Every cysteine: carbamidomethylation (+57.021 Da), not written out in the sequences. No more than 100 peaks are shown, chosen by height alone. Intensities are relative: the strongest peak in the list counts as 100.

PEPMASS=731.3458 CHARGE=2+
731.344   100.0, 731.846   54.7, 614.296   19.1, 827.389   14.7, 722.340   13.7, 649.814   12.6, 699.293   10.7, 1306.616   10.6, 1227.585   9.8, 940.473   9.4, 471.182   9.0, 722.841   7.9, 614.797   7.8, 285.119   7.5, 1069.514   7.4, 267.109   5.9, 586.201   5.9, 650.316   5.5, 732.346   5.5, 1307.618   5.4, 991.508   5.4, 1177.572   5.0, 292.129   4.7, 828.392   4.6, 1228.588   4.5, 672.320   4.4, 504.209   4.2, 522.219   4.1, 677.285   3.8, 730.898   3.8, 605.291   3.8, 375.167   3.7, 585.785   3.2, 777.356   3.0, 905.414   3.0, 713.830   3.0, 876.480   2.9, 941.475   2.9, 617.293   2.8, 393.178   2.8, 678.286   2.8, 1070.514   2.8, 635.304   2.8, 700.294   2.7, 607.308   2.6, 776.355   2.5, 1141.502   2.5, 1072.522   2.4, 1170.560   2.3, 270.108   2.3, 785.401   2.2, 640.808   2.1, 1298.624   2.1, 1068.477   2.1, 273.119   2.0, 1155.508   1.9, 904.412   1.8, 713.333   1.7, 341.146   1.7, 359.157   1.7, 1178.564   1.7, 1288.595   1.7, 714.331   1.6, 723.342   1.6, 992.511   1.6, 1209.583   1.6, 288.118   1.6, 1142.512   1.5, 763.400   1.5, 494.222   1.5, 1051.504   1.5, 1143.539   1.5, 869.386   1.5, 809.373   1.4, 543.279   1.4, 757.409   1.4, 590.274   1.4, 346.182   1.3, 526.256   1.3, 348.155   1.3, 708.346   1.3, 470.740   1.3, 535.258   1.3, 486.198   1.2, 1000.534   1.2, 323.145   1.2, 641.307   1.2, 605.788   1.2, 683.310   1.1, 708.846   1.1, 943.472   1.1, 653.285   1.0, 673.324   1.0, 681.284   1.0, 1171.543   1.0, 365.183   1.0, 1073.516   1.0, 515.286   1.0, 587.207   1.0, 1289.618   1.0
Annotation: y2-H2O = 267.109, int(GTE-H2O) = 270.108, y2 = 285.119, int(GTE) = 288.118, b3 = 292.129, y6-H2O²⁺ = 341.146, int(AGTE) = 359.157, a4 = 365.183, b4-H2O = 375.167, b4 = 393.178, y8²⁺ = 470.740, y4 = 471.182, a5 = 494.222, b5-H2O = 504.209, b5 = 522.219, y9-H2O²⁺ = 526.256, y9²⁺ = 535.258, y10²⁺ = 585.785, y11-H2O²⁺ = 605.291, y11-H2O²⁺ 13C = 605.788, a6 = 607.308, y11²⁺ = 614.296, y11²⁺ 13C = 614.797, b6-H2O = 617.293, b6 = 635.304, y12-H2O²⁺ = 640.808, y12-H2O²⁺ 13C = 641.307, y12²⁺ = 649.814, y12²⁺ 13C = 650.316, y6-H2O = 681.284, y6 = 699.293, y6 13C = 700.294, prec-H2O²⁺ = 722.340, prec-H2O²⁺ 13C = 722.841, prec-H2O²⁺ 13C2 = 723.342, prec²⁺ = 731.344, prec²⁺ 13C = 731.846, prec²⁺ 13C2 = 732.346, b7 = 763.400, y7-H2O = 809.373, y7 = 827.389, y7 13C = 828.392, b8 = 876.480, y8 = 940.473, y8 13C = 941.475, b9 = 991.508, b9 13C = 992.511, y9-H2O = 1051.504, y9 = 1069.514, y9 13C = 1070.514, y10 = 1170.560, b11 = 1177.572, y11-H2O = 1209.583, y11 = 1227.585, y11 13C = 1228.588, b12-H2O = 1288.595, y12 = 1298.624, b12 = 1306.616, b12 13C = 1307.618
Rank 1: YAGTEIKLDGEEH
Estimated confidence: near certain
Next best: none
Modifications: none
Chemical formula: C63H96N16O24
Matched intensity: 84%
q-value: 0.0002
Source protein: Co-chaperonin GroES (groES, Q1D2S2)
Position in protein: 70-82
Taxon: Myxococcus xanthus
Measured neutral mass: 1460.677 Da
Specificity: one end was not made by the enzyme
Order not shown by the fragments: G10-E11

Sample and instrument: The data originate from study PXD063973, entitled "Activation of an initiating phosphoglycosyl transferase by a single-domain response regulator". Derived from Myxococcus xanthus DK 1622. Sample details: strain: DK1622 background; material: cells. Protein digestion was performed with trypsin. Acquisition: HCD on Orbitrap Exploris 480.